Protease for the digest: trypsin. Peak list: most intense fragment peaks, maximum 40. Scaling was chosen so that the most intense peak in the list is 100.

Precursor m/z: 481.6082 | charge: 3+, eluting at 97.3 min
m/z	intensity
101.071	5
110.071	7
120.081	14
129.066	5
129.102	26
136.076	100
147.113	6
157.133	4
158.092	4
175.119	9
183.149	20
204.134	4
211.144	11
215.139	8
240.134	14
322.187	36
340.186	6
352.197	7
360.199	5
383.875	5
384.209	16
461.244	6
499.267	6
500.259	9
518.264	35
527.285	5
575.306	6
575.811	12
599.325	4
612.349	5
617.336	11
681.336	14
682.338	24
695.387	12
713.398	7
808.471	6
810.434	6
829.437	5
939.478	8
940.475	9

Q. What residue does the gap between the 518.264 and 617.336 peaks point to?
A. The distance between the peaks is 99.072, which fits the residue mass of valine (V), 99.068.

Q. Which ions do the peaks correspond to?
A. 175.119 [y1+], 360.199 [y3+], 461.244 [y4+], 518.264 [y5+], 617.336 [y6+], 215.139 [b2+], 352.197 [b3+], 499.267 [b4+], 612.349 [b5+], 713.398 [b6+], 158.092 [y1-NH3+], 500.259 [y5-H2O+], 599.325 [y6-H2O+], 695.387 [b6-H2O+], 808.471 [b7-H2O+], 101.071 [immonium Q], 110.071 [immonium H], 120.081 [immonium F]

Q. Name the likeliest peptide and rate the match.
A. TLHFITLVGTQGR
Assignment confidence: 0.99